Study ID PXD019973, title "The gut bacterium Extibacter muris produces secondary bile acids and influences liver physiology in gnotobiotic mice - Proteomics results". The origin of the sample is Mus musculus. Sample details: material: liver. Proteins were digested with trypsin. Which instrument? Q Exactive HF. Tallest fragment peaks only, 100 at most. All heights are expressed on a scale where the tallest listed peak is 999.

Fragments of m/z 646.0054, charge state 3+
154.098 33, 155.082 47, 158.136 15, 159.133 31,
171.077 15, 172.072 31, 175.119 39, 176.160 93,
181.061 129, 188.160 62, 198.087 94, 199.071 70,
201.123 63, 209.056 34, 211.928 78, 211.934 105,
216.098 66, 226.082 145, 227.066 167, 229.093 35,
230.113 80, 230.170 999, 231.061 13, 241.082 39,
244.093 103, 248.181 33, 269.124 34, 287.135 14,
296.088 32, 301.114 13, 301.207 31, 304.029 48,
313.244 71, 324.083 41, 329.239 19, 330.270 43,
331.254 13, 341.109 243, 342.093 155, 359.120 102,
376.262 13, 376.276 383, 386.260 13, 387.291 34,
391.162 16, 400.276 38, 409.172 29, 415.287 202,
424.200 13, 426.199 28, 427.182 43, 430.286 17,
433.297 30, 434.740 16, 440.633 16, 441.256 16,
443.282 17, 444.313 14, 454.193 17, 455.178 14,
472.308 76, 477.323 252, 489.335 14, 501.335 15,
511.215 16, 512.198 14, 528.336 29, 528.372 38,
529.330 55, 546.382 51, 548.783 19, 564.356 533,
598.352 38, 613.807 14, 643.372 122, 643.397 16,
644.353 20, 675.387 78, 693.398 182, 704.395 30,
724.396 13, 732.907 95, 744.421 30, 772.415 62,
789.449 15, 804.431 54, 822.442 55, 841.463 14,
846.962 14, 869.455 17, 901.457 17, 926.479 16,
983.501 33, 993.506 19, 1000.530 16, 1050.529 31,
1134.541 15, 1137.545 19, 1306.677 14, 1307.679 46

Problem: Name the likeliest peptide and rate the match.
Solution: QDDLGK(tmt)GGNEESTK(tmt)
Estimated probability: 99%

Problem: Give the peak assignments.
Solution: [(172.072, "GN internal"), (216.098, "a2"), (226.082, "b2-H2O"), (227.066, "b2-NH3"), (229.093, "GGN internal"), (230.170, "intact tag"), (231.061, "DD internal"), (244.093, "b2"), (301.114, "GNE internal"), (341.109, "b3-H2O"), (342.093, "b3-NH3"), (359.120, "b3"), (376.276, "y1"), (387.291, "GK(tmt)-CO internal"), (415.287, "GK(tmt) internal"), (434.740, "b6-H2O++"), (454.193, "b4-H2O"), (455.178, "b4-NH3"), (472.308, "GK(tmt)G internal"), (477.323, "y2"), (511.215, "b5-H2O"), (512.198, "b5-NH3"), (528.372, "LGK(tmt) internal"), (529.330, "GK(tmt)GG internal"), (548.783, "b9-H2O++"), (564.356, "y3"), (643.397, "DLGK(tmt) internal"), (675.387, "y4-H2O"), (693.398, "y4"), (704.395, "y9++"), (724.396, "y10-NH3++"), (732.907, "y10++"), (789.449, "y11++"), (804.431, "y5-H2O"), (822.442, "y5"), (846.962, "y12++"), (869.455, "b6-NH3"), (926.479, "b7-NH3"), (983.501, "b8-NH3"), (993.506, "y7"), (1000.530, "b8"), (1050.529, "y8")]